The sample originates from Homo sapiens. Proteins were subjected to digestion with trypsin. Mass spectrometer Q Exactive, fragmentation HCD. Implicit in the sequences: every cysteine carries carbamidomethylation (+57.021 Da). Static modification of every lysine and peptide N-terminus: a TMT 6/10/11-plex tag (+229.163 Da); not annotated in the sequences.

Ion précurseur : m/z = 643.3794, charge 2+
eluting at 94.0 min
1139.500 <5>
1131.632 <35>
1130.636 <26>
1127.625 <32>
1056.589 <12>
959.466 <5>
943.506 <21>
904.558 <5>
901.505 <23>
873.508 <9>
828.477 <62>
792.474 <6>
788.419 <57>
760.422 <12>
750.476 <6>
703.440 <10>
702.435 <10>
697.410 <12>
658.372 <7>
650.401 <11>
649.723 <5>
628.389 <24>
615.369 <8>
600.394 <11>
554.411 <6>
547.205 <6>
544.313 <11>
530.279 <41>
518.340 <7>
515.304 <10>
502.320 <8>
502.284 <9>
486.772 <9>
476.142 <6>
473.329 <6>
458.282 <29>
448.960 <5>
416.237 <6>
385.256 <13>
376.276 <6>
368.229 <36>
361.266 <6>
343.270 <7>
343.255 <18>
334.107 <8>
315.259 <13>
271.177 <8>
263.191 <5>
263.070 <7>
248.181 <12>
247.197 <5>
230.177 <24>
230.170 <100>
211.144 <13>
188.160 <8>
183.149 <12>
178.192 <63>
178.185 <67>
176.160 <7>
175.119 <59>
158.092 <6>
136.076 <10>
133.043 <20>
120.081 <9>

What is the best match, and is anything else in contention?
LDGLCIPLR
Chance of being right: 99%
Lower-ranked matches: none found

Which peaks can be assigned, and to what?
imm C(cam) (133.043), y1-NH3 (158.092), y1 (175.119), cleaved tag (230.170), y2-NH3 (271.177), a1 (315.259), b1 (343.255), y3-NH3 (368.229), y3 (385.256), b2 (458.282), b3 (515.304), a4 (600.394), b4 (628.389), y5 (658.372), a5 (760.422), b5 (788.419), y7 (828.477), a6 (873.508), b6 (901.505), y8 (943.506)

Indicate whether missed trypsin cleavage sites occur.
Missed sites: 0.